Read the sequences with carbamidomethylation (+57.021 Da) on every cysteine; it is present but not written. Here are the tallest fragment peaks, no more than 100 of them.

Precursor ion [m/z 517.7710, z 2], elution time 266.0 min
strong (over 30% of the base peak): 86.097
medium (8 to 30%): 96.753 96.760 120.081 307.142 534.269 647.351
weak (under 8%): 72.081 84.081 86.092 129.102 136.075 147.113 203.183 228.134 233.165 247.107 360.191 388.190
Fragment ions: [(84.081, "Imm-K-17"), (86.097, "Imm-L/I"), (129.102, "y1-18"), (136.075, "Imm-Y"), (147.113, "y1"), (228.134, "LN internal"), (247.107, "a2"), (307.142, "y2"), (360.191, "a3"), (388.190, "b3"), (534.269, "y4"), (647.351, "y5")]
Peptide candidates:
- [-17.0265]-QYILNLCK | 99%
Modified residues: cyclisation to pyroglutamate on the N-terminus | Precursor error: +0.8 ppm | Intensity explained: 77% | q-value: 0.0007 | Measured neutral mass: 1033.527 Da

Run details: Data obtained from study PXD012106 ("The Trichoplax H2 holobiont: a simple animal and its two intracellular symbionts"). Sample species: Trichoplax sp. H2. The sample: material: whole animals. Peptides were generated by digestion with trypsin. Acquisition details: instrument Q Exactive, fragmentation HCD.